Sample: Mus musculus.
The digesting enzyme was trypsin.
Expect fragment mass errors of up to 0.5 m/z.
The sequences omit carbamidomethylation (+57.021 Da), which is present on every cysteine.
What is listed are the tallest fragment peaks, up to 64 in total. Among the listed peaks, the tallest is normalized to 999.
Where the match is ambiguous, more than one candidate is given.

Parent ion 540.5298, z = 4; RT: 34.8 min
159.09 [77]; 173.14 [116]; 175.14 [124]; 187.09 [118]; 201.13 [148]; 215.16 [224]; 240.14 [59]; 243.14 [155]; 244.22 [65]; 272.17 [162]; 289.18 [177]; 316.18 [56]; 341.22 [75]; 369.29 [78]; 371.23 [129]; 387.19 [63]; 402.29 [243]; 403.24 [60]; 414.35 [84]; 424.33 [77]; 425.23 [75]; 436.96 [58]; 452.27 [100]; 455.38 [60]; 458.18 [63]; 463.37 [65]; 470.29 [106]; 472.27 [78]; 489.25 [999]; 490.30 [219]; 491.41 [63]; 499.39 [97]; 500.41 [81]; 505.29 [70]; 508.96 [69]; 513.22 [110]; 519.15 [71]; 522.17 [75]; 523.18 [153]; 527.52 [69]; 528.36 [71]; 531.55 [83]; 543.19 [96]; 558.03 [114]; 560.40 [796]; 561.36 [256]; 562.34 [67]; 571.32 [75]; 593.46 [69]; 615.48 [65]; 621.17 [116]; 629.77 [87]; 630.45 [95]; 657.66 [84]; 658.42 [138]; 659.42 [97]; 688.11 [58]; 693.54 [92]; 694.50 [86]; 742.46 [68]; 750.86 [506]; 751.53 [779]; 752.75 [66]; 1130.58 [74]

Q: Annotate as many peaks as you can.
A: 175.14 -> y1 +R; 289.18 -> y2 +N; 402.29 -> y3 +L; 489.25 -> y4 +S; 560.40 -> y5 +A; 659.42 -> y6 +V; 523.18 -> y10++; 243.14 -> b2 +LE; 371.23 -> b3 +Q; 571.32 -> b5 +AE; 558.03 -> b10++; 593.46 -> b11++ +A; 693.54 -> b13++ +EA; 750.86 -> b14++ +D; 272.17 -> y2-NH3; 472.27 -> y4-NH3; 424.33 -> b4-H2O; 215.16 -> a2; 414.35 -> b7++ or a4; 403.24 -> y3 M+1; 490.30 -> y4 M+1; 561.36 -> y5 M+1

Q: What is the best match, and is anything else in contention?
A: LEQAEKKATDAEADVASLNR (99%)